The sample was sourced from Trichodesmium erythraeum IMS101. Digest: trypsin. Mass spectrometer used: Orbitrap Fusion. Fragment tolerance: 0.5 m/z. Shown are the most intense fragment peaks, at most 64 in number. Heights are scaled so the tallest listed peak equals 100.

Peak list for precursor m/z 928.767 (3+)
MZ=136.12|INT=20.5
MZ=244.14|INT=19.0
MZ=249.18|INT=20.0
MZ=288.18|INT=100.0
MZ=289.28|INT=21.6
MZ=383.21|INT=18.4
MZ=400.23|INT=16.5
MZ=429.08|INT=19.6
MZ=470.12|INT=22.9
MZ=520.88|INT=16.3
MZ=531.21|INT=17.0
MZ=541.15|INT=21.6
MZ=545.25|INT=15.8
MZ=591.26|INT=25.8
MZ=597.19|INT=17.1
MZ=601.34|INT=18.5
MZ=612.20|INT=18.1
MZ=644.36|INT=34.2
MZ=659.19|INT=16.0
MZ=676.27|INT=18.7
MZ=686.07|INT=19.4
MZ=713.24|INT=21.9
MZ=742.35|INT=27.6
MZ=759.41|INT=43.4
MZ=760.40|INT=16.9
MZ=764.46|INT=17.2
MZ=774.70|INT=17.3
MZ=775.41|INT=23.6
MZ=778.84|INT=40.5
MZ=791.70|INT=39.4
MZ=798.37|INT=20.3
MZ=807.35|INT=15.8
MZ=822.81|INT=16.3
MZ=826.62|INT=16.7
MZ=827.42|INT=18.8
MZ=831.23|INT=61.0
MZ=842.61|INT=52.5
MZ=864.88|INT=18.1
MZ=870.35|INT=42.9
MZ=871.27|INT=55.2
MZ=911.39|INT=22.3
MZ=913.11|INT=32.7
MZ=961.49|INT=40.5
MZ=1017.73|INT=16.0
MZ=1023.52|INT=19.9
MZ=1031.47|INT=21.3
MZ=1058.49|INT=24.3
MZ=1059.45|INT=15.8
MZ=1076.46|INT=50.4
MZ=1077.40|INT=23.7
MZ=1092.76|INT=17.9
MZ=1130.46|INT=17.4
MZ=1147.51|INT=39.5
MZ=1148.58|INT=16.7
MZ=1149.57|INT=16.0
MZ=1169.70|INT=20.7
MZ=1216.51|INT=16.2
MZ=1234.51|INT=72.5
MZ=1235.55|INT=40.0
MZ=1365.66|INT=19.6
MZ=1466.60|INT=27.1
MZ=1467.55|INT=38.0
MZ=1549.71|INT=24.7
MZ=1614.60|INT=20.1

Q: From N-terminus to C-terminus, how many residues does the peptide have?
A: Residue count: 25.

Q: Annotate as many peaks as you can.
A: {"288.18": "y2", "531.21": "y4", "545.25": "b5", "644.36": "y5", "659.19": "b6", "713.24": "b7-NH3", "742.35": "y6-NH3", "759.41": "y6", "760.40": "y6 iso1", "798.37": "y14-H2O++", "807.35": "y14++", "911.39": "y16-H2O++", "961.49": "y8", "1058.49": "b10", "1076.46": "y9", "1077.40": "y9 iso1", "1130.46": "y10-NH3", "1147.51": "y10", "1148.58": "y10 iso1", "1216.51": "y11-H2O", "1234.51": "y11", "1235.55": "y11 iso1", "1365.66": "y12", "1466.60": "y13"}

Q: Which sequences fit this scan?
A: IGMDQNANTIIM(ox)TMSADSDDIKDLR
Estimated probability: 0.98

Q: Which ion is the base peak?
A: The signal at m/z 288.18 is annotated y2: the last 2 residues (LR), charge 1+.

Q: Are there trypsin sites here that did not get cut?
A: The enzyme failed to cut after K22, giving a count of 1.